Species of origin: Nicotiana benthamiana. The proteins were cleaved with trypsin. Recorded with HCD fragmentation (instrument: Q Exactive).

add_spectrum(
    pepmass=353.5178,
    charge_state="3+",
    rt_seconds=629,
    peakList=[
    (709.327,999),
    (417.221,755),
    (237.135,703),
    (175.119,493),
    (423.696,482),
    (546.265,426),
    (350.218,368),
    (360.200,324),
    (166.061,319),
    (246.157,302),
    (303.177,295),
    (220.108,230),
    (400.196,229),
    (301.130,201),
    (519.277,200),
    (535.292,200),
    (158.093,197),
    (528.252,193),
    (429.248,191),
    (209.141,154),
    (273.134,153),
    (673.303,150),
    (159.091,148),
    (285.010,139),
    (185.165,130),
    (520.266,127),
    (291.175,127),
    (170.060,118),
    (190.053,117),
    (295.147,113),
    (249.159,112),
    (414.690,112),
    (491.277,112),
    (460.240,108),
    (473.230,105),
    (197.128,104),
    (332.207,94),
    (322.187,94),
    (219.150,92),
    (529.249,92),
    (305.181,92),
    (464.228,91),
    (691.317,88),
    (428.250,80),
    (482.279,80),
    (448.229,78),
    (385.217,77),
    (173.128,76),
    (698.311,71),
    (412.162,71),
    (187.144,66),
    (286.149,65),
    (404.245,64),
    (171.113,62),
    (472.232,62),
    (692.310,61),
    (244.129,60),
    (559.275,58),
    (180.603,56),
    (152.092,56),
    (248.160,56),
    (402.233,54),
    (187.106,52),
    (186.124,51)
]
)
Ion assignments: 152.092 is y3++; 158.093 is y1-NH3; 175.119 is y1; 180.603 is y4++; 185.165 is a2; 209.141 is int(VH-CO); 237.135 is int(VH); 246.157 is y2; 273.134 is int(HY-CO); 286.149 is y3-NH3; 301.130 is int(HY); 303.177 is y3; 332.207 is b3-H2O; 350.218 is b3; 360.200 is y4; 400.196 is y5-NH3; 414.690 is y8-H2O++; 417.221 is y5; 423.696 is y8++; 464.228 is y9-H2O++; 473.230 is y9++; 528.252 is y6-H2O; 546.265 is y6; 691.317 is y7-H2O; 709.327 is y7
Peptide call: LVHYEGGGAR, probability 0.99
PTMs: none | Theoretical neutral mass: 1057.5305 Da | Error: +1.0 ppm | Cleavages seen: 9 of 9 | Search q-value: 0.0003 | Residues the ladder does not order: none